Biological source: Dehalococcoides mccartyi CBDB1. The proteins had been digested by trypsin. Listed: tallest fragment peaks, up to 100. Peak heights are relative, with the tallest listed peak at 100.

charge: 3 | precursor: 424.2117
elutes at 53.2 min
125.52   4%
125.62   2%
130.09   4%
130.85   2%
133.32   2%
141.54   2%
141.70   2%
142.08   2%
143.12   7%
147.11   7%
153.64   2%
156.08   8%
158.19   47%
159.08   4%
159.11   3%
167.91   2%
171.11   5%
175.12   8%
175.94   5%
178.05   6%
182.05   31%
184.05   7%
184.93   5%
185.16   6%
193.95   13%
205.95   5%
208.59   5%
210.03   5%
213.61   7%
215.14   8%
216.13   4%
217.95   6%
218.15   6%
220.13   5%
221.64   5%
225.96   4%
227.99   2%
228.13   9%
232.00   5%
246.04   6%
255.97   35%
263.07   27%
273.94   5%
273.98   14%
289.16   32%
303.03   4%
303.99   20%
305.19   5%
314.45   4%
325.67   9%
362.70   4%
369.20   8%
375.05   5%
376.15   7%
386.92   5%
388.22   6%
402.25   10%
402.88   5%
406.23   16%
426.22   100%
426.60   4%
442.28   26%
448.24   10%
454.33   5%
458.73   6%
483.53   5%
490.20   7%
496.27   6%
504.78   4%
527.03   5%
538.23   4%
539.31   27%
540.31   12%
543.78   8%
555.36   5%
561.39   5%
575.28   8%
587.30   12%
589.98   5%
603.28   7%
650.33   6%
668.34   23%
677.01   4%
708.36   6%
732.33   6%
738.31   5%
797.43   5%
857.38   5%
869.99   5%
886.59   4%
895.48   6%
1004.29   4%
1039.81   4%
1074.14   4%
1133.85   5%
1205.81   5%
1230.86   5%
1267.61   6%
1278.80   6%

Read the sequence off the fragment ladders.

With m/z 424.2117 and charge 3+, the precursor has a neutral mass of 1269.613 Da.

Series: y; read from: C-terminus; start: water plus a proton (19.018):
y1 156.08: +137.06 = H
y3 369.20: +213.12 = a mass that would fit G + R, or N + V
y4 426.22: +57.02 = G
y5 539.31: +113.09 = L/I
y6 668.34: +129.03 = E
y ion 895.48: +227.14 = a mass that would fit A + R, or L/I + N, or Q + V
From the end of the y ladder to the whole peptide (MH+): 375.14 = a gap, left open

Beginning at a proton (1.007), read the b ions from the N-terminus:
b2 263.07: +262.06 = a mass that would fit D + M(+15.99), or M + M
b3 376.15: +113.08 = L/I
b ion 490.20: +114.05 = a mass that would fit N, or G + G
b ion 603.28: +113.08 = L/I
b ion 732.33: +129.05 = E

These singly charged ions give only part of the sequence: {262.06}L{114.05}LELG{213.12}H. Read L as L or I.

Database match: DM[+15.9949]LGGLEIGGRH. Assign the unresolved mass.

262.06: DM[+15.9949], 262.062 by calculation
114.05: GG, 114.043 by calculation
213.12: GR, 213.123 by calculation
Total: 1269.614 Da calculated, 1269.613 Da from the precursor.

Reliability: 99%
Peak assignments: 156.08 -> y1 +H, 369.20 -> y3 +GR, 426.22 -> y4 +G, 213.61 -> y4++, 539.31 -> y5 +I, 668.34 -> y6 +E, 895.48 -> y9 +GGL, 448.24 -> y9++, 504.78 -> y10++ +L, 263.07 -> b2 +DM[+15.9949], 376.15 -> b3 +L, 490.20 -> b5 +GG, 603.28 -> b6 +L, 732.33 -> b7 +E, 650.33 -> y6-H2O, 325.67 -> y6-H2O++, 496.27 -> y10-NH3++, 575.28 -> a6, 402.88 -> precursor-CH4SO+++, 228.13 -> int LGG